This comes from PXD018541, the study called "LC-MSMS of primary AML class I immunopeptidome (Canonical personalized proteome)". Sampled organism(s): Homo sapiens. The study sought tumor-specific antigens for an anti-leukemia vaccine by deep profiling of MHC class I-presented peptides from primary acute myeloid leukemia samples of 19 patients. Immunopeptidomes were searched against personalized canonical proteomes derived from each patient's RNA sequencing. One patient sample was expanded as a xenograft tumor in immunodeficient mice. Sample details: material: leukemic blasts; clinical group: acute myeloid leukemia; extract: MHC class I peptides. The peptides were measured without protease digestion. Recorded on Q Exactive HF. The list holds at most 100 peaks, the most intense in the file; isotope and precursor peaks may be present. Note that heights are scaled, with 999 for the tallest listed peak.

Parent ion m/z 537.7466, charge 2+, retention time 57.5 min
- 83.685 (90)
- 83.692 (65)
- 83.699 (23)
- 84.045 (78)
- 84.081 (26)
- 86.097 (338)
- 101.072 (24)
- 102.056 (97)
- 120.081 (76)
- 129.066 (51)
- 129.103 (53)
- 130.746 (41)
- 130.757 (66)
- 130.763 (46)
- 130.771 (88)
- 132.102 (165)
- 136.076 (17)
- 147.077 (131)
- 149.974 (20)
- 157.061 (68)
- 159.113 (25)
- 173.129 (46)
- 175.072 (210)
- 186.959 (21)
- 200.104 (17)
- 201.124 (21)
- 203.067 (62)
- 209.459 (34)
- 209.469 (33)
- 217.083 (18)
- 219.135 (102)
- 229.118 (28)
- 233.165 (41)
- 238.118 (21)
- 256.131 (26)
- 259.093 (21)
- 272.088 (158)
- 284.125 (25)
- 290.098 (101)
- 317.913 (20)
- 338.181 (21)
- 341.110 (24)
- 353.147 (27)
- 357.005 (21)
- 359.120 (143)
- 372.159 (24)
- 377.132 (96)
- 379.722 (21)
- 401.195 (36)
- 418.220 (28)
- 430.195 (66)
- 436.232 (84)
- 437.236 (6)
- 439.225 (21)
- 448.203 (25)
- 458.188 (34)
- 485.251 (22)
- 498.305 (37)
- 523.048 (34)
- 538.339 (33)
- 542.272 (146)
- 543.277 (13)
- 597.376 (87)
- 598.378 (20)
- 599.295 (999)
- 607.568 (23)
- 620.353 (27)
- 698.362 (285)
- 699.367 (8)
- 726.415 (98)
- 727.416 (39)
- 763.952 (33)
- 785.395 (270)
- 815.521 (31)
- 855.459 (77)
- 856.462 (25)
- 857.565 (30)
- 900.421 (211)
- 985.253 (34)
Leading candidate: SSDSVGGFRY
Confidence in the match: firm
Formula: C46H67N13O17 | Precursor error: +0.8 ppm | Protein match: Clathrin interactor 1 (CLINT1, Q14677) | Measured neutral mass: 1073.479 Da | Order taken from the database: R9-Y10
Fragment annotation: 120.081: imm. F; 136.076: imm. Y; 147.077: a2; 157.061: b2-H2O; 175.072: b2; 203.067: int(SD); 272.088: b3-H2O; 290.098: b3; 338.181: y2; 359.120: b4-H2O; 377.132: b4; 418.220: int(GGFR); 458.188: b5-H2O; 485.251: y3; 542.272: y4; 543.277: y4 13C; 599.295: y5; 698.362: y6; 699.367: y6 13C; 785.395: y7; 900.421: y8